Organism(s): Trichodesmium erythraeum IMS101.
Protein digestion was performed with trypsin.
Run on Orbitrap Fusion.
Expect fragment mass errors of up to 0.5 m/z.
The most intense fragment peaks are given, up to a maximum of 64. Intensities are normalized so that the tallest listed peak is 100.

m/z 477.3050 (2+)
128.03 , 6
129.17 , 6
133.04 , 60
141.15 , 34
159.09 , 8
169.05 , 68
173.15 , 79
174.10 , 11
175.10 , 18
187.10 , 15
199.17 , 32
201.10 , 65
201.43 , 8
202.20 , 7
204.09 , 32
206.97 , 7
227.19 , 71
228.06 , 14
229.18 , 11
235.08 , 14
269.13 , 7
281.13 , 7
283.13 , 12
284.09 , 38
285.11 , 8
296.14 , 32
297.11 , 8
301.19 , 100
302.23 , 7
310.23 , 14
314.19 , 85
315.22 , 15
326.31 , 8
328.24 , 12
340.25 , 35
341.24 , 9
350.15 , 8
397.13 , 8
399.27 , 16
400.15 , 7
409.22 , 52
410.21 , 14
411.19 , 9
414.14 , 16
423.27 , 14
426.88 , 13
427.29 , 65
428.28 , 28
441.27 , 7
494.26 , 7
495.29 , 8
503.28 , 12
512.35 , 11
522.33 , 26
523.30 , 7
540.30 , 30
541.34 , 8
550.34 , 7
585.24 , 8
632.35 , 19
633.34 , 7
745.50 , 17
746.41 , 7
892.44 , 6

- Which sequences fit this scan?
  TVIILIPAN (near certain, 99%)

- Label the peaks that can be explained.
    133.04 y1
  173.15 a2
  187.10 y2-NH3
  201.10 b2
  204.09 y2
  283.13 y3-H2O
  284.09 y3-NH3
  296.14 b3-H2O
  301.19 y3
  314.19 b3
  399.27 a4
  409.22 b4-H2O
  410.21 b4-H2O M+1
  414.14 y4
  427.29 b4
  512.35 a5
  522.33 b5-H2O
  523.30 b5-H2O M+1
  540.30 b5
  541.34 b5 M+1

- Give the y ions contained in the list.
  y1, y2, y3 and y4.